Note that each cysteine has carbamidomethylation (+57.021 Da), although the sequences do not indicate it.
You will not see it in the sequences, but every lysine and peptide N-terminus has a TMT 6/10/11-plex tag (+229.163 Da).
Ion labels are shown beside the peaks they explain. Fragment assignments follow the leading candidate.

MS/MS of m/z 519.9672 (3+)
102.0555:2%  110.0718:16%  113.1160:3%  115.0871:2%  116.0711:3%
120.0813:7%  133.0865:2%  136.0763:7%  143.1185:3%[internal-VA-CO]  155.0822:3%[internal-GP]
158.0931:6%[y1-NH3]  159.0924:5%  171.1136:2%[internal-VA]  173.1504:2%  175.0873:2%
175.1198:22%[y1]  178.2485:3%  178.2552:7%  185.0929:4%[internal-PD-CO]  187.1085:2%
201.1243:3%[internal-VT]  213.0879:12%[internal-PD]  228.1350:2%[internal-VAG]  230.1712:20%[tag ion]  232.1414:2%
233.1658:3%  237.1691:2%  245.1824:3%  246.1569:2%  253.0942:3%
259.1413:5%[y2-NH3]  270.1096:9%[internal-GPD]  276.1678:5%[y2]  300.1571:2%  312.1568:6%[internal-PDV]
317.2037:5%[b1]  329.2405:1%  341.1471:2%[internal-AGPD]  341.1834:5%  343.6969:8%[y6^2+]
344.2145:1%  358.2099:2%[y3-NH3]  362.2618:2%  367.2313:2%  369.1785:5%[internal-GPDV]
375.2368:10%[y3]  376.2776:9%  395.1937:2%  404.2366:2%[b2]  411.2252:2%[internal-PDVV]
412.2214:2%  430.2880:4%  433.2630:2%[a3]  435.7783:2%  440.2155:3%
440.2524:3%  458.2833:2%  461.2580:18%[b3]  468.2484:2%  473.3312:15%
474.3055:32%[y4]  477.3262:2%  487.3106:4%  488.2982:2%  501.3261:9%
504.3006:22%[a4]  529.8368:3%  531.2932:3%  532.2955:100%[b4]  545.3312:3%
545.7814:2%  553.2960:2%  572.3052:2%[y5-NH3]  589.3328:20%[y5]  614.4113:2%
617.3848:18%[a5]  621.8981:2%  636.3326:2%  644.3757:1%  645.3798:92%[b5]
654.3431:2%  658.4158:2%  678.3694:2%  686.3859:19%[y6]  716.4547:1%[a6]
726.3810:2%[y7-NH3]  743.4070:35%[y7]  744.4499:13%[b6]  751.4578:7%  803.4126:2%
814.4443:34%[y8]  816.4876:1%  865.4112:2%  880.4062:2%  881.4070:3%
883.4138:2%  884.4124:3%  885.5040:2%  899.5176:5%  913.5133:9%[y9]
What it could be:
1. SSGAIVAGPDVVTR | 99%
Chemical formula: C64[13C]4H117N18[15N]O22
Mass error: +4.7 ppm
Share of listed intensity explained: 74%
Backbone bonds with an ion: 13 of 13
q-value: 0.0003
Protein's organism: Desulfitobacterium hafniense
Precursor neutral mass: 1556.880 Da
Order not shown by the fragments: none

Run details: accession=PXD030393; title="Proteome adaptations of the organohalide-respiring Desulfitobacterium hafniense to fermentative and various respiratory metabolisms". Material from Desulfitobacterium hafniense DCB-2 was analysed. The sample: strain: DCB-2; material: cells; extract: OFF-Gel peptide fraction; fraction: 05. Digestion enzyme: trypsin. Acquisition: HCD on Orbitrap Fusion Lumos.